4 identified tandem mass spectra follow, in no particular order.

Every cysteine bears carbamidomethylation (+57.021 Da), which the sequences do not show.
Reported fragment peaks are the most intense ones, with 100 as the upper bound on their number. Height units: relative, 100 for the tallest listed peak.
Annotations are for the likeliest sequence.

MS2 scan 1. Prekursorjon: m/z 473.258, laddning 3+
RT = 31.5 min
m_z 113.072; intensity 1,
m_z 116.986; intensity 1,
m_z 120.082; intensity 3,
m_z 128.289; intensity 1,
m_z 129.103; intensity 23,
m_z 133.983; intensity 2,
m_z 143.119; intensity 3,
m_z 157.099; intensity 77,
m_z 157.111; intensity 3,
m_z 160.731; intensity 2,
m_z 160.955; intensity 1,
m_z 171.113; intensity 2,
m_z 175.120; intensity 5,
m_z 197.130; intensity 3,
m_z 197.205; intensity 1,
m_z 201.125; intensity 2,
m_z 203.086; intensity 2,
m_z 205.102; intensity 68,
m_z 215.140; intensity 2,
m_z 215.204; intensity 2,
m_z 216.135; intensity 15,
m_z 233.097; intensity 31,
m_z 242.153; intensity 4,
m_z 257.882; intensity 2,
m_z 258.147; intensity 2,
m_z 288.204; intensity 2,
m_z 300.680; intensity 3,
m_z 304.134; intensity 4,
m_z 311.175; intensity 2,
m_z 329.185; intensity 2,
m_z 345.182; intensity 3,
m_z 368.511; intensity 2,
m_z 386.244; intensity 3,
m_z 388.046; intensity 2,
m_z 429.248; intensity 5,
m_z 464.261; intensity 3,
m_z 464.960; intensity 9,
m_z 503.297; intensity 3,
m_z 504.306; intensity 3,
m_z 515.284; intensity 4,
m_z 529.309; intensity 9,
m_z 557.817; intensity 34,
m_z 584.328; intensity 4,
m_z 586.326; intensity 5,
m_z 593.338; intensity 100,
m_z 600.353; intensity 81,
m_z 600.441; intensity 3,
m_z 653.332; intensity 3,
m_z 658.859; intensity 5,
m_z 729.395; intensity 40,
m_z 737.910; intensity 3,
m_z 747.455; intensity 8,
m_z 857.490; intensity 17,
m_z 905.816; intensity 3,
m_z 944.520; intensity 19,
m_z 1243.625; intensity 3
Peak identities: 175.120 -> y1 +R | 288.204 -> y2 +L | 503.297 -> y4 +NT | 600.353 -> y5 +P | 300.680 -> y5^2+ | 729.395 -> y6 +E | 857.490 -> y7 +K | 429.248 -> y7^2+ | 944.520 -> y8 +S | 529.309 -> y9^2+ +L | 557.817 -> y10^2+ +G | 593.338 -> y11^2+ +A | 658.859 -> y12^2+ +M | 233.097 -> b2 +TM | 304.134 -> b3 +A | 157.111 -> y1-18 | 584.328 -> y11-18^2+ | 205.102 -> a2 | 143.119 -> int. GL-28 | 171.113 -> int. GL | 197.130 -> int. TL-18 | 201.125 -> int. LS | 203.086 -> int. MA | 215.140 -> int. TL | 216.135 -> int. SK | 242.153 -> int. AGL | 258.147 -> int. KE | 311.175 -> int. NTL-18 | 329.185 -> int. NTL | 345.182 -> int. SKE | 386.244 -> int. GLSK
What it could be:
1) TMAGLSKEPNTLR	secure
Stretches of unproven order: N10-T11

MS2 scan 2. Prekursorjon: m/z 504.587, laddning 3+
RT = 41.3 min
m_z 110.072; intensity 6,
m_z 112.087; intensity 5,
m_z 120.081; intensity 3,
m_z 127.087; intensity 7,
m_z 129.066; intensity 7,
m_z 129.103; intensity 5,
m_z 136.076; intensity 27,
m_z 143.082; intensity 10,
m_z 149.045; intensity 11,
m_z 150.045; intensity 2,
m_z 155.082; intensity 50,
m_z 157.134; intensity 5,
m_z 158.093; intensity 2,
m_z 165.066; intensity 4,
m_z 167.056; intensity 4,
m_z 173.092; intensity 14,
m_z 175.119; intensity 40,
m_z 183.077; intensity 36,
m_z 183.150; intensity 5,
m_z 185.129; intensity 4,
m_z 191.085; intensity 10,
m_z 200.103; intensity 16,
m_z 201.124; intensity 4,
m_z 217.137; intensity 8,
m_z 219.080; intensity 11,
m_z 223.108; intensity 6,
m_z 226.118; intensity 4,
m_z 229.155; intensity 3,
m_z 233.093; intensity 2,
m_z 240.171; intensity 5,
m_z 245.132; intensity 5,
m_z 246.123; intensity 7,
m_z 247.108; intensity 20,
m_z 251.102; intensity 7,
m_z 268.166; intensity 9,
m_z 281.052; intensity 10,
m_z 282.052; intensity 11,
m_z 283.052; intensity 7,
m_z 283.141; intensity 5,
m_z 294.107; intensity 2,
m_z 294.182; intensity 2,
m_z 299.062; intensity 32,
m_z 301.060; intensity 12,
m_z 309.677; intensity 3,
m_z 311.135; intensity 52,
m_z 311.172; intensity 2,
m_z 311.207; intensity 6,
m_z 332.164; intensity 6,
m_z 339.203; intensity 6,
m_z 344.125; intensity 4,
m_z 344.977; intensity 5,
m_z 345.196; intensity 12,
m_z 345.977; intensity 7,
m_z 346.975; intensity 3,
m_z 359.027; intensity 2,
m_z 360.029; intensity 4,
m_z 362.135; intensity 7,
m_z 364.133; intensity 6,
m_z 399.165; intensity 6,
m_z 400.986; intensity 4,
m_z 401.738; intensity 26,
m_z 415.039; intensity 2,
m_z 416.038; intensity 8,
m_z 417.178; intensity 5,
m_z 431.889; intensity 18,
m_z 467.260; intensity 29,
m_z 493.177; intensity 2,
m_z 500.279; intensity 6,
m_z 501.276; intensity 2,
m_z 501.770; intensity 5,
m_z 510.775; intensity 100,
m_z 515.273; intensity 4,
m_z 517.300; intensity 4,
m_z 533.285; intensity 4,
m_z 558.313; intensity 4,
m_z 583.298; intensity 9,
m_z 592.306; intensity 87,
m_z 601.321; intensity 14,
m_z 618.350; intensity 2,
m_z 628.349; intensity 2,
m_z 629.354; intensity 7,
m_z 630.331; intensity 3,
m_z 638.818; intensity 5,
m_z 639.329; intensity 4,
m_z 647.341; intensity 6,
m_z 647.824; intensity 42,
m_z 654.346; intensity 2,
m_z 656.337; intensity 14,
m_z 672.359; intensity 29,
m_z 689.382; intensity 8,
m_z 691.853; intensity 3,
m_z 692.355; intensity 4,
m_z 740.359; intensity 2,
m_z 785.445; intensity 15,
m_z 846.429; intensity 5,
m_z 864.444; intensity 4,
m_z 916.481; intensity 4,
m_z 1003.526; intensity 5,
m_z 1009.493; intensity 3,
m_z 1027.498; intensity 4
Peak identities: 175.119 -> y1 +R | 517.300 -> y3 +WR | 618.350 -> y4 +T | 309.677 -> y4^2+ | 689.382 -> y5 +A | 345.196 -> y5^2+ | 401.738 -> y6^2+ +L | 467.260 -> y7^2+ +M | 510.775 -> y8^2+ +S | 592.306 -> y9^2+ +Y | 656.337 -> y10^2+ +Q | 691.853 -> y11^2+ +A | 158.093 -> y1-17 | 500.279 -> y3-17 | 601.321 -> y4-17 | 672.359 -> y5-17 | 785.445 -> y6-17 | 916.481 -> y7-17 | 501.770 -> y8-18^2+ | 583.298 -> y9-18^2+ | 647.824 -> y10-17^2+ | 183.077 -> b2-18 | 311.135 -> b3-18 | 173.092 -> a2 | 157.134 -> int. LA-28 | 185.129 -> int. LA | 191.085 -> int. SM-28 | 200.103 -> int. AQ | 217.137 -> int. ML-28 | 219.080 -> int. SM | 223.108 -> int. YS-28 | 233.093 -> int. YS-18 | 245.132 -> int. ML | 251.102 -> int. YS | 332.164 -> int. SML | 515.273 -> int. ATWR | 112.087 -> immonium R-17 | 136.076 -> immonium Y | 692.355 -> y11^2+ isotope
What it could be:
1) EAQYSMLATWRR	secure
Stretches of unproven order: W10-R11

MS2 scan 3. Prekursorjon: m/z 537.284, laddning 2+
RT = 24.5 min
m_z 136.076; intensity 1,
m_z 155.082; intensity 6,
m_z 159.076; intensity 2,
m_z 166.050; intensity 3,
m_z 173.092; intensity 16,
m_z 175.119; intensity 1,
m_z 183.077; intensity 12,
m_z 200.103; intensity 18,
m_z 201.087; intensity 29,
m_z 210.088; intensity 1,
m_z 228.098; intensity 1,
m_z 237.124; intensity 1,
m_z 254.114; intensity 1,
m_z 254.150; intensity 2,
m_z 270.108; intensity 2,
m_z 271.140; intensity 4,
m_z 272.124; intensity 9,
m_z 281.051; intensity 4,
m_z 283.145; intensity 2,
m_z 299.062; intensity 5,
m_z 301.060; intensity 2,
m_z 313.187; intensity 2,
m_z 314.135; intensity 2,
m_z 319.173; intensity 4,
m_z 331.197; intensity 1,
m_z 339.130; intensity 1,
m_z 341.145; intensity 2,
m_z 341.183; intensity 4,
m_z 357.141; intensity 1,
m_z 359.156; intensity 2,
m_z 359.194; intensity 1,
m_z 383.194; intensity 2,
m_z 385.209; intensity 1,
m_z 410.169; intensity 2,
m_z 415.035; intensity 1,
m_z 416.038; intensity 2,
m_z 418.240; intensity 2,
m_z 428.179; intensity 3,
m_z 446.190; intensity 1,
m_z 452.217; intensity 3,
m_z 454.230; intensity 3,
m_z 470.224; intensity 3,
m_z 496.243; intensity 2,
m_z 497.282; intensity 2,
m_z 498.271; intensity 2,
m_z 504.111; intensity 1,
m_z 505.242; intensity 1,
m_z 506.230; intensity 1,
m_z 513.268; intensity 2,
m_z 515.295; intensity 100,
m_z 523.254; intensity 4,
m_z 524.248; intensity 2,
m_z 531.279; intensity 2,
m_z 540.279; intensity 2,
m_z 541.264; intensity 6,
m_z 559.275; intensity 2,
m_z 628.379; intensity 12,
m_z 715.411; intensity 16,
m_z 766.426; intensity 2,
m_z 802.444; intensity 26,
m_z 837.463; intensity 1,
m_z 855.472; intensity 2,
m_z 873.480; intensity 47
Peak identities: 175.119 -> y1 +R | 319.173 -> y3 +GS | 418.240 -> y4 +V | 515.295 -> y5 +P | 628.379 -> y6 +I | 715.411 -> y7 +S | 802.444 -> y8 +S | 873.480 -> y9 +A | 201.087 -> b2 +AQ[Deamidated] | 272.124 -> b3 +A | 359.156 -> b4 +S | 446.190 -> b5 +S | 559.275 -> b6 +I | 497.282 -> y5-18 | 498.271 -> y5-17 | 855.472 -> y9-18 | 183.077 -> b2-18 | 254.114 -> b3-18 | 341.145 -> b4-18 | 428.179 -> b5-18 | 541.264 -> b6-18 | 173.092 -> a2 | 531.279 -> a6 | 159.076 -> int. AS | 254.150 -> int. PVG | 341.183 -> int. PVGS | 359.194 -> int. ASSI | 385.209 -> int. SSIP
What it could be:
1) AQ[Deamidated]ASSIPVGSR	secure
Stretches of unproven order: A1-Q2, G9-S10

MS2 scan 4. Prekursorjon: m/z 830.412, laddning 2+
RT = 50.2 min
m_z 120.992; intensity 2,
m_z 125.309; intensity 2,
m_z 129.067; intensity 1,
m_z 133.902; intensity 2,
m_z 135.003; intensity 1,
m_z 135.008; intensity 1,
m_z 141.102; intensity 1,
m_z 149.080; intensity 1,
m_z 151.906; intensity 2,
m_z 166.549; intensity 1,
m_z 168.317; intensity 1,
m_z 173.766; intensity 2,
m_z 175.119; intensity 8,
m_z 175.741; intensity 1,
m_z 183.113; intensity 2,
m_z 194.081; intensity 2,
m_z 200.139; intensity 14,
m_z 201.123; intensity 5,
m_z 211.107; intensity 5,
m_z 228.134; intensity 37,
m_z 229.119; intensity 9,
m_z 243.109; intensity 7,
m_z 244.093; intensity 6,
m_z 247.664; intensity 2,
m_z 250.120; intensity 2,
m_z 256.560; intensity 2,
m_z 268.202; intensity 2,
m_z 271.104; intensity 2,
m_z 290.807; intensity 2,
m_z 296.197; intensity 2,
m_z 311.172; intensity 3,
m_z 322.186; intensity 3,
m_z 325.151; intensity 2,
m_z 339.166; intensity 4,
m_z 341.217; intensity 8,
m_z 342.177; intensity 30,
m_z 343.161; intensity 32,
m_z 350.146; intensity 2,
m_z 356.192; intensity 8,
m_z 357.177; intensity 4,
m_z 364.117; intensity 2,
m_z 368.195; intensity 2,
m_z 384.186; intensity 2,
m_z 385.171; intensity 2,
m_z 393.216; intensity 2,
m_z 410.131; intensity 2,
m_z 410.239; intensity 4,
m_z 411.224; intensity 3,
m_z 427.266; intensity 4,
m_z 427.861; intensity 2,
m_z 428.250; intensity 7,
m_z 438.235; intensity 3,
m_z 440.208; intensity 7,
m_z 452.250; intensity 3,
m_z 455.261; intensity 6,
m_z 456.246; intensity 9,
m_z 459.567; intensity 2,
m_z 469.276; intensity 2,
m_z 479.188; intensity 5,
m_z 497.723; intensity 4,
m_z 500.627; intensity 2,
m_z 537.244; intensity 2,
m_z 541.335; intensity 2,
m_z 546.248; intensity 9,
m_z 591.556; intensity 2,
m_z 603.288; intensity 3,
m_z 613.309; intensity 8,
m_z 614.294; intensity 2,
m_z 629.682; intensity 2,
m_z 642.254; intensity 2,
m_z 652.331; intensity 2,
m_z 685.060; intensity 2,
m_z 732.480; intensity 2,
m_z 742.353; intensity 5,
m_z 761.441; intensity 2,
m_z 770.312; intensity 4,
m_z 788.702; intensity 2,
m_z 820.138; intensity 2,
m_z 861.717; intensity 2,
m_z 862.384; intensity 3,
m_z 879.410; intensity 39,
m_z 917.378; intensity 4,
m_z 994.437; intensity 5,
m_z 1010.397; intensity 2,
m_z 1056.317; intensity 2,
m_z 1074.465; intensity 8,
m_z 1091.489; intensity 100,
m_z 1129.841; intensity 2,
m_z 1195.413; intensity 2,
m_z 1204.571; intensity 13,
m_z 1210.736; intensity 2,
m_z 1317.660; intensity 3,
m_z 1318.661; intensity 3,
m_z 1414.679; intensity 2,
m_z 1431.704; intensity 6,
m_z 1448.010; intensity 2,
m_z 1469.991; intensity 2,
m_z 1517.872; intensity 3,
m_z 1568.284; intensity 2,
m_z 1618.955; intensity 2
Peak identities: 175.119 -> y1 +R | 322.186 -> y2 +F | 613.309 -> y4 +YQ | 742.353 -> y5 +E | 879.410 -> y6 +H | 440.208 -> y6^2+ | 994.437 -> y7 +D | 497.723 -> y7^2+ | 1091.489 -> y8 +P | 546.248 -> y8^2+ | 1204.571 -> y9 +L | 1317.660 -> y10 +L | 1431.704 -> y11 +N | 228.134 -> b2 +VQ | 342.177 -> b3 +N | 455.261 -> b4 +L | 862.384 -> y6-17 | 1074.465 -> y8-17 | 537.244 -> y8-18^2+ | 1414.679 -> y11-17 | 211.107 -> b2-17 | 325.151 -> b3-17 | 438.235 -> b4-17 | 200.139 -> a2 | 427.266 -> a4 | 243.109 -> int. QN | 341.217 -> int. NLL | 350.146 -> int. PDH | 356.192 -> int. QNL | 469.276 -> int. QNLL | 479.188 -> int. PDHE | 642.254 -> int. PDHEY | 770.312 -> int. PDHEYQ | 1318.661 -> y10 isotope
What it could be:
1) VQNLLPDHEYQFR via the M+1 peak	probable
Stretches of unproven order: V1-Q2, Y10-Q11

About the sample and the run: Material from Homo sapiens was analysed. Protease for the digest: trypsin. Method used for fragmentation: HCD.